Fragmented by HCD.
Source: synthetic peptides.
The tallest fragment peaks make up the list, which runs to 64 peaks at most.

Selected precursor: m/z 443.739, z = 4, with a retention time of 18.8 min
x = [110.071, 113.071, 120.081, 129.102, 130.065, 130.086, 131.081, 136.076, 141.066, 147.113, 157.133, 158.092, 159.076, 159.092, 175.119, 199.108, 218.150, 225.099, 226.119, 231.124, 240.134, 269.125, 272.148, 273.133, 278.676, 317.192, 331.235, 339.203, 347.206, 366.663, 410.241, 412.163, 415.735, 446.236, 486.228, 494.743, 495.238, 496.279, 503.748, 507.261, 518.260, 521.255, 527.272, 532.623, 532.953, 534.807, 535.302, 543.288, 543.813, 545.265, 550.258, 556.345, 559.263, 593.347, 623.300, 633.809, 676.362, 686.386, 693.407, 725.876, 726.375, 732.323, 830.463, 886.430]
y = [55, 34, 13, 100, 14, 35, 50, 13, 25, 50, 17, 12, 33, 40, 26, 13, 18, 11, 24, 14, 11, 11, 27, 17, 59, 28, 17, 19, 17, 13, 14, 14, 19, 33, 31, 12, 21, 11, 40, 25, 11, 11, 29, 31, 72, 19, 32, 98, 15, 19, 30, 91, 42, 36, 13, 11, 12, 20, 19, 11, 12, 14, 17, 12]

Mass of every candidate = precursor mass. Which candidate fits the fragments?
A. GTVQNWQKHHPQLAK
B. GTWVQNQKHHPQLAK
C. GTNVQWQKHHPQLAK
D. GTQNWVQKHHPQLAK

Option D. b and y ions with a match: 11 for A, 11 for B, 11 for C and 13 for D.

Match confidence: 0.99
Marked peaks: y1-H2O at 129.10; y5 at 556.35; y5++ at 278.68; H immonium at 110.07; a2 at 131.08; y1 at 147.11; W immonium at 159.09; y10++ at 593.35; y1-NH3 at 130.09; b2 at 159.08; y9-NH3++ at 535.30; b2-H2O at 141.07; y11++ at 686.39; y6 at 693.41; y7++ at 415.74; PQL internal at 339.20; y2 at 218.15; y7 at 830.46; y6++ at 347.21; y3 at 331.24; y9++ at 543.81; PQLA internal at 410.24; b3-H2O at 269.13